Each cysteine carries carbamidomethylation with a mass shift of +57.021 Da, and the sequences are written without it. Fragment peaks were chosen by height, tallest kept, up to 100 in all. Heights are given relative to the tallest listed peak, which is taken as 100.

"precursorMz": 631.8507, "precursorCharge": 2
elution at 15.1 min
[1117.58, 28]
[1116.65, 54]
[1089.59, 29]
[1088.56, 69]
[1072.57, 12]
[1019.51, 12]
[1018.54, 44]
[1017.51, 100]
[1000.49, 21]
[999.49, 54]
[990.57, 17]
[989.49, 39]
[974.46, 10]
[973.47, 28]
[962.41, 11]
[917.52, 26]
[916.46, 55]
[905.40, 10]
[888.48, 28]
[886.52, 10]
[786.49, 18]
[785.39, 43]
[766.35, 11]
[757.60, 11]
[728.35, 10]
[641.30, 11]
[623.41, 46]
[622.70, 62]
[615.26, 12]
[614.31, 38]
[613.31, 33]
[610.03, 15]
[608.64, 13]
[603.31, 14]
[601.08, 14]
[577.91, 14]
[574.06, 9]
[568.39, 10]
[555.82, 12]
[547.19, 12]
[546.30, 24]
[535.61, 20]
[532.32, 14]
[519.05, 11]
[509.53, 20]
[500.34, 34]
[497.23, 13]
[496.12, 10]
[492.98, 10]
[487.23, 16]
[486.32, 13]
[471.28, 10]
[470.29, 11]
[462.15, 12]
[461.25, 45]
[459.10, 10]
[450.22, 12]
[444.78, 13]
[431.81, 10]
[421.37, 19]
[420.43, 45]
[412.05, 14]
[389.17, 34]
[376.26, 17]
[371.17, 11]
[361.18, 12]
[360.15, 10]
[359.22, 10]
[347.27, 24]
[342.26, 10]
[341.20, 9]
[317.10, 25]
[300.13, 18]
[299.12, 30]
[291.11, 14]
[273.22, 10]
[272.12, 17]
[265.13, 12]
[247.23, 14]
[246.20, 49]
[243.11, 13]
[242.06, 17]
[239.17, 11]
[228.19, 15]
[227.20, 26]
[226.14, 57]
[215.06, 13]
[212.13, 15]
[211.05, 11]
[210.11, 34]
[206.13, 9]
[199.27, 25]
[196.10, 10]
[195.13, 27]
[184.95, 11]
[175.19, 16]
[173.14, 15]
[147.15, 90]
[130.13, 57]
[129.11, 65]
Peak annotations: 129.11 [y1-H2O] | 147.15 [y1] | 199.27 [a2] | 227.20 [b2] | 246.20 [y2] | 341.20 [b3] | 347.27 [y3] | 497.23 [b4] | 622.70 [parent-H2O^2] | 641.30 [b6] | 728.35 [b7] | 766.35 [y8] | 785.39 [b8] | 786.49 [b8+i] | 916.46 [b9] | 917.52 [b9+i] | 999.49 [b10-H2O] | 1017.51 [b10] | 1018.54 [b10+i] | 1116.65 [b11] | 1117.58 [b11+i]
Possible identities:
  ILNRGSSGMTVK | near certain
Modifications: none
Formula: C52H95N17O17S
Calculated monoisotopic mass: 1261.6813 Da
Precursor mass error: +4.4 ppm
Share of listed intensity explained: 35%
Cleavages seen: 9 of 11
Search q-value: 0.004
Peptide ends: one end was not made by the enzyme
Residues whose order the peaks leave open: G5-S6

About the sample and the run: Derived from Sus scrofa domesticus. The study asks which proteins in seminal plasma extracellular vesicles relate to sperm motility in boars. Eight Duroc boars were split into high and low sperm motility groups (four each), and vesicle proteomes were compared by label-free LC-MS/MS alongside whole-transcriptome sequencing. Recorded for this sample: strain: Duroc; material: seminal plasma extracellular vesicles; method: nano-LC C18, Orbitrap Fusion Lumos, positive mode, data-dependent acquisition. The proteins were cleaved with trypsin. Fragmentation was carried out by HCD. The fragment scans are low resolution (about ±0.5 m/z).